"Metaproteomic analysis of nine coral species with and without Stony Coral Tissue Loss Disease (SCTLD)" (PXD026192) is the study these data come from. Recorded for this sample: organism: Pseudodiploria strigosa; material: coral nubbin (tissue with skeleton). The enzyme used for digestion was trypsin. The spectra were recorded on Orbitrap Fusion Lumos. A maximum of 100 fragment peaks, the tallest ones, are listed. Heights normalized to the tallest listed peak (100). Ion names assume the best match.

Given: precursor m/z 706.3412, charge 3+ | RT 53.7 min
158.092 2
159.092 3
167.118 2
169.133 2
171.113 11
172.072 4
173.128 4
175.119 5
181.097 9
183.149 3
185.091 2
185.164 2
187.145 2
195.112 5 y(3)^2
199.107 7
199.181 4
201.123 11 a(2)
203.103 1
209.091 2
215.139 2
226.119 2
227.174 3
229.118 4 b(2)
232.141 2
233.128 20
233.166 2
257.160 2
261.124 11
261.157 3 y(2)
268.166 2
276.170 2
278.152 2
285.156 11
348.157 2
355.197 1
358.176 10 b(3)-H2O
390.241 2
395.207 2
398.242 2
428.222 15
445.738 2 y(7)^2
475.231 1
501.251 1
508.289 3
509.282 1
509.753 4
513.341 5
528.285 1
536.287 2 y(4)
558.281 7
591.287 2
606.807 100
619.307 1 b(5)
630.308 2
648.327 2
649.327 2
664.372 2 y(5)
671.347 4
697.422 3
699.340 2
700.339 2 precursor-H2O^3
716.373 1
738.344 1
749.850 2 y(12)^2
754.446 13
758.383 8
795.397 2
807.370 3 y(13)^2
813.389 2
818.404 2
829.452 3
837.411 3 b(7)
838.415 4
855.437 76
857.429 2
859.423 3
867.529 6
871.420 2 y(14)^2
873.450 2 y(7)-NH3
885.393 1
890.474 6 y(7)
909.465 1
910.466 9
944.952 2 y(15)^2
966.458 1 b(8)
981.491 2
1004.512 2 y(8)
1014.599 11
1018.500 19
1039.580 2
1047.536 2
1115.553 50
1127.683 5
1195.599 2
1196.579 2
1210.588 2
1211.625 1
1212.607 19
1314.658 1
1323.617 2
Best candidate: DIFKDFAEM[Oxidation]NPEKFQNK - fairly confident, 90%
Calculated monoisotopic mass: 2115.9935 Da
Precursor mass error: +3.9 ppm
Bond coverage: 12 of 16
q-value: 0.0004
Precursor neutral mass: 2116.002 Da
Residues the ladder does not order: D1-I2, F6-A7, P11-E12, N16-K17